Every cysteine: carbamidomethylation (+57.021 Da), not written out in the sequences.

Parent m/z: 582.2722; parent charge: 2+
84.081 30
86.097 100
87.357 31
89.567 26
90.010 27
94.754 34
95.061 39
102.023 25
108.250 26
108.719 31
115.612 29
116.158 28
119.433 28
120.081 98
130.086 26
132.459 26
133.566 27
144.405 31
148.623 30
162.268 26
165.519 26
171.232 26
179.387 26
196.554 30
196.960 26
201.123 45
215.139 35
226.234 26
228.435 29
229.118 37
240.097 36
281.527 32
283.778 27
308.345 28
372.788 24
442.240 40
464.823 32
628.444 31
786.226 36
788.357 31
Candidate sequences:
- DLFPYDEHK 90%
PTMs: none | Elemental formula: C54H74N12O17 | Monoisotopic mass: 1162.5295 Da | Error: +0.3 ppm | Bonds covered: 2 of 8 | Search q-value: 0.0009 | Source protein: Heparin binding growth factor (HDGF, A0A671VY78) | Species: Sparus aurata | Measured neutral mass: 1162.530 Da
Marked peaks:
84.081 30 imm K-NH3
86.097 100 imm L/I
87.357 31 unknown
89.567 26 unknown
90.010 27 unknown
94.754 34 unknown
95.061 39 unknown
102.023 25 unknown
108.250 26 unknown
108.719 31 unknown
115.612 29 unknown
116.158 28 unknown
119.433 28 unknown
120.081 98 imm F
130.086 26 y(1)-NH3
132.459 26 unknown
133.566 27 unknown
144.405 31 unknown
148.623 30 unknown
162.268 26 unknown
165.519 26 unknown
171.232 26 unknown
179.387 26 unknown
196.554 30 unknown
196.960 26 unknown
201.123 45 a(2)
215.139 35 unknown
226.234 26 unknown
228.435 29 unknown
229.118 37 b(2)
240.097 36 unknown
281.527 32 unknown
283.778 27 unknown
308.345 28 unknown
372.788 24 unknown
442.240 40 unknown
464.823 32 unknown
628.444 31 unknown
786.226 36 unknown
788.357 31 y(6)

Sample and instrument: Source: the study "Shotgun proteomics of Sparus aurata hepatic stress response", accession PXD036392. Taxon: Sparus aurata. The sample: material: liver; trial: net handling; time: 45 days. Cleavage enzyme: trypsin. Run on Q Exactive.